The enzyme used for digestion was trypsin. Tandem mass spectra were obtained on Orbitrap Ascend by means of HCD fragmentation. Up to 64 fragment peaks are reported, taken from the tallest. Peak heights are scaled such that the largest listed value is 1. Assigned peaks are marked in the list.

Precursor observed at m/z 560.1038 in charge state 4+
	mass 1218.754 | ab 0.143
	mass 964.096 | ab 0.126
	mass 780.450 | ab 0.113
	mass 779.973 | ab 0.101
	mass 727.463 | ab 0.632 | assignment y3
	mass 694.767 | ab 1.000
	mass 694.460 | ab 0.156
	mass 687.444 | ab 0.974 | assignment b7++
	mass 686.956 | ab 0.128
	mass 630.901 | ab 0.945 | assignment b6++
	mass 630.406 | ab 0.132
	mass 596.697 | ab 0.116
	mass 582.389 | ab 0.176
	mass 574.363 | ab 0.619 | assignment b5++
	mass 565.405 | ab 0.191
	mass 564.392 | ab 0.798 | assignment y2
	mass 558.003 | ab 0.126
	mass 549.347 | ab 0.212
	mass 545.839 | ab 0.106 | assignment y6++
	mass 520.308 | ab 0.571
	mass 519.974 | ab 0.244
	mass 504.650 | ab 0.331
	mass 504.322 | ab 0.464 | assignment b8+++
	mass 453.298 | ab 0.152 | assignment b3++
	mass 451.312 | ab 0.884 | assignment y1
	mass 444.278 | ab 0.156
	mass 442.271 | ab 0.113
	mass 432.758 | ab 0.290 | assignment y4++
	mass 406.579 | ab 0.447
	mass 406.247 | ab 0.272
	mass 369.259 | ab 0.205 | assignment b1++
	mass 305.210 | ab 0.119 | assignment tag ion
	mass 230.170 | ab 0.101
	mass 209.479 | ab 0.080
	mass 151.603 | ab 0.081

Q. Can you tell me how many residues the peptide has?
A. A total of 11 residues.

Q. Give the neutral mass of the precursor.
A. The calculation (m/z − 1.00728) × 4 returns 2236.386 Da.

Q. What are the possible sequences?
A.
- (+304.21)-K(+304.21)PALELLHYLK(+304.21) | 99%